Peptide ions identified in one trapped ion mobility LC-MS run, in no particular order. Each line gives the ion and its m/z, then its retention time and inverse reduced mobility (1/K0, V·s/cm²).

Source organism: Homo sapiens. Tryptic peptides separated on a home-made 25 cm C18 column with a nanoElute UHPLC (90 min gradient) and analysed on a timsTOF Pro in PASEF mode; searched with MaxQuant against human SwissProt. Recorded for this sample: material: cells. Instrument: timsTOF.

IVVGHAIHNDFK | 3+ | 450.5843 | 19.5 min | 0.817
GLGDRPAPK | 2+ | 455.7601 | 7.6 min | 0.840
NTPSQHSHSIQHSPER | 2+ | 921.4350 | 6.6 min | 1.094
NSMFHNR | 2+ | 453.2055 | 8.0 min | 0.803
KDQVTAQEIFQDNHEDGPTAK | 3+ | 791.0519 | 29.9 min | 0.953
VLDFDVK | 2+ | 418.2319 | 41.3 min | 0.778
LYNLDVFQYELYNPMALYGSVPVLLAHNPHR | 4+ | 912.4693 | 89.6 min | 1.067
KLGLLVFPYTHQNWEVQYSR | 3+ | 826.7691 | 66.2 min | 0.978
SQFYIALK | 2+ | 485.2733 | 49.2 min | 0.842
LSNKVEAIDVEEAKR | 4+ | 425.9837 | 21.4 min | 0.799
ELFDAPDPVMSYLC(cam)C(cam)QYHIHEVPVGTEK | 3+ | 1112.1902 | 78.3 min | 1.171
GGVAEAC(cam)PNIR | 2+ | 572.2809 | 19.0 min | 0.870
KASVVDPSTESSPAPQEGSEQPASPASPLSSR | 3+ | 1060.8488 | 33.1 min | 1.067
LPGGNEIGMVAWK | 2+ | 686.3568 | 58.6 min | 0.980
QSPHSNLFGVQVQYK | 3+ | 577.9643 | 41.5 min | 0.842
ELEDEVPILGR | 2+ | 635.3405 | 57.0 min | 0.933
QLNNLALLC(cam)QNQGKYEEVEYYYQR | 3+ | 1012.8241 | 61.7 min | 1.073
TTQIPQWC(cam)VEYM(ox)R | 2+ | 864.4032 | 50.2 min | 1.092
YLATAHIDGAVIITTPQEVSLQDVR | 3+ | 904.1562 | 68.1 min | 1.038
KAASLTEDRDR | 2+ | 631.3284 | 7.1 min | 0.943
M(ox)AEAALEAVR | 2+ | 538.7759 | 34.0 min | 0.900
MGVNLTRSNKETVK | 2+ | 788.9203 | 20.6 min | 1.078
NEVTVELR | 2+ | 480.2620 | 26.5 min | 0.833
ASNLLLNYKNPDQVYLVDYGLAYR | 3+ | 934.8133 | 75.8 min | 1.029
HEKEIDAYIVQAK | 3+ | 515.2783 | 25.6 min | 0.860
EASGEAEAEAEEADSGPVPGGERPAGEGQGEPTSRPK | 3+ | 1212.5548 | 23.9 min | 1.169
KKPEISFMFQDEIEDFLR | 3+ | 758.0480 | 82.3 min | 0.900
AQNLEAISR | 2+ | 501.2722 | 18.3 min | 0.842
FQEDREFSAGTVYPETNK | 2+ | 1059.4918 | 34.9 min | 1.209
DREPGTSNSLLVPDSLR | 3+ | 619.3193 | 47.0 min | 0.841
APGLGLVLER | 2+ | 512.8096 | 53.8 min | 0.868
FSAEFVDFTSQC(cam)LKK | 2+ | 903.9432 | 57.8 min | 1.196
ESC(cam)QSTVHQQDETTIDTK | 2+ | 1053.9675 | 10.2 min | 1.172
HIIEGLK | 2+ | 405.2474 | 21.9 min | 0.781
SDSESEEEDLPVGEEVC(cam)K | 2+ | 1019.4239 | 35.3 min | 1.144
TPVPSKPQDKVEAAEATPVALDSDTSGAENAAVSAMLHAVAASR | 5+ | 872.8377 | 76.4 min | 1.004
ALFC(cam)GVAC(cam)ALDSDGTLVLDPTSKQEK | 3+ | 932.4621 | 74.9 min | 1.169
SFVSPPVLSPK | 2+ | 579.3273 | 49.5 min | 0.932
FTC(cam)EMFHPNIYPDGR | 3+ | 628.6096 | 51.0 min | 0.888
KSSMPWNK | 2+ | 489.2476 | 15.2 min | 0.829
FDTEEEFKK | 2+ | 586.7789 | 18.0 min | 0.905
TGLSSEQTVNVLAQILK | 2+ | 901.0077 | 83.0 min | 1.132
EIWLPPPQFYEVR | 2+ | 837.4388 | 79.4 min | 1.063
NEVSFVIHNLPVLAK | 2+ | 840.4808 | 71.4 min | 1.182
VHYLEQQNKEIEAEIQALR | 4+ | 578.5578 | 53.8 min | 0.861
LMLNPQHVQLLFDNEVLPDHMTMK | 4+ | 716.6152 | 77.7 min | 0.974
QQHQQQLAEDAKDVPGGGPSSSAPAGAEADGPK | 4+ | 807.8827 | 22.9 min | 1.079
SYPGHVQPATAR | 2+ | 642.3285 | 9.8 min | 0.950
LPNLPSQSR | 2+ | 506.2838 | 25.8 min | 0.841
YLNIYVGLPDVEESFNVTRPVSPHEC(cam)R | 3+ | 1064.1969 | 76.2 min | 1.111
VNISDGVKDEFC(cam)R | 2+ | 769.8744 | 35.4 min | 1.064
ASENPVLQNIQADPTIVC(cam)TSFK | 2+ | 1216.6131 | 70.0 min | 1.287
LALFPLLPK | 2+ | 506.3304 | 81.8 min | 0.873
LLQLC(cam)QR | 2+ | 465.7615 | 28.0 min | 0.830
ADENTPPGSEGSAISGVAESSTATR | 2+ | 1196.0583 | 33.1 min | 1.249
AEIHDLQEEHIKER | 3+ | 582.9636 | 13.1 min | 0.868
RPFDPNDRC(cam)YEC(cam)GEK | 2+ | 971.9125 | 14.6 min | 1.091
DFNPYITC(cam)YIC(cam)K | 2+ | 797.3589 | 64.4 min | 1.049
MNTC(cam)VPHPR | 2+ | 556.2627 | 11.8 min | 0.891
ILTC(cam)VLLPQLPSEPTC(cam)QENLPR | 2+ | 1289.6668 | 78.6 min | 1.337
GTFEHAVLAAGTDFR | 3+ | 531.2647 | 49.0 min | 0.854
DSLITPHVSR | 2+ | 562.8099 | 25.1 min | 0.890
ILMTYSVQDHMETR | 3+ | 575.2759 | 39.0 min | 0.860
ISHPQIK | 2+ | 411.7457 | 8.8 min | 0.812
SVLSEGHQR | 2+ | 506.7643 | 7.6 min | 0.882
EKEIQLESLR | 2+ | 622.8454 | 28.8 min | 0.950
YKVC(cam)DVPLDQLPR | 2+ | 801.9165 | 46.3 min | 1.064
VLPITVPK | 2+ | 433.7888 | 44.0 min | 0.781
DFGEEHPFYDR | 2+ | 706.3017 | 34.7 min | 0.997